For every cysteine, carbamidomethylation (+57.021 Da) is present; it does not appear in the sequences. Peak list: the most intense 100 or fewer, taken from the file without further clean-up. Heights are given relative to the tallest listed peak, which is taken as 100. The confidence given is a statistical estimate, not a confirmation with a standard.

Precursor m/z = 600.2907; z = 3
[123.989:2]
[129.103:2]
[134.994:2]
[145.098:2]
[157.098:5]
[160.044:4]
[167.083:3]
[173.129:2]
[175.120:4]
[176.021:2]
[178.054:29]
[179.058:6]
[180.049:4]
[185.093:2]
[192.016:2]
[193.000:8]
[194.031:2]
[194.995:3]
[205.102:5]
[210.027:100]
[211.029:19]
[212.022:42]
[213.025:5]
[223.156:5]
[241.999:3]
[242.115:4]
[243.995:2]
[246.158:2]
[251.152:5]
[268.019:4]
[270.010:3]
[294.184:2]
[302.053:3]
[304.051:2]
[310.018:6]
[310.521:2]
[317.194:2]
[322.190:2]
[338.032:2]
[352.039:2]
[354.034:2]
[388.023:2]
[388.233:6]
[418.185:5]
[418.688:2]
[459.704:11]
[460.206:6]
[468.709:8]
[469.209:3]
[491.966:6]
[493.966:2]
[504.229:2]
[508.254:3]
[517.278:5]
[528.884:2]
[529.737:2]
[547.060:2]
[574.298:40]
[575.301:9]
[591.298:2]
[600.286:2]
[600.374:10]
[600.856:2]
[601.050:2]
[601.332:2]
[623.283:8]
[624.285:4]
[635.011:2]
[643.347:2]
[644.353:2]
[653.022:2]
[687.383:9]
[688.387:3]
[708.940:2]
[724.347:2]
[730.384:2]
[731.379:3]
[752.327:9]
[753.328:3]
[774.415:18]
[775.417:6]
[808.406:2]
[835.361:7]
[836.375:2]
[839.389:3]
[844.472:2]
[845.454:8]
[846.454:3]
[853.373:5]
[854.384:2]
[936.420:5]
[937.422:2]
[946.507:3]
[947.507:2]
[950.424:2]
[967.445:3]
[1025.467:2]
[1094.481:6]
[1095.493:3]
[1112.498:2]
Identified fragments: 175.120 y1+, 246.158 y2+, 317.194 y3+, 388.233 y4+, 517.278 y5+, 574.298 y6+, 687.383 y7+, 774.415 y8+, 845.454 y9+, 946.507 y10+, 251.152 b2+, 322.190 b3+, 508.254 b5+, 623.283 b6+, 752.327 b7+, 853.373 b8+, 1025.467 b10+, 1112.498 b11+, 835.361 b8-H2O+, 418.185 b8-H2O++, 936.420 b9-H2O+, 468.709 b9-H2O++, 504.229 b10-H2O++, 1094.481 b11-H2O+, 223.156 a2+, 418.688 b8-H2O++ isotope, 469.209 b9-H2O++ isotope, 575.301 y6+ isotope, 624.285 b6+ isotope, 688.387 y7+ isotope, 753.328 b7+ isotope, 775.417 y8+ isotope, 846.454 y9+ isotope, 854.384 b8+ isotope, 937.422 b9-H2O+ isotope, 947.507 y10+ isotope, 1095.493 b11-H2O+ isotope
Potential peptides:
1) HIAADDETTASLGEAAAR	high, 99%
Chemical formula: C73H119N23O30
Calculated monoisotopic mass: 1797.8493 Da
Matched intensity: 37%
Bonds covered: 15 of 17
Observed mass: 1797.850 Da
Residues whose order the peaks leave open: H1-I2, A4-D5

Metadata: The digestion used trypsin. Measured on Q Exactive.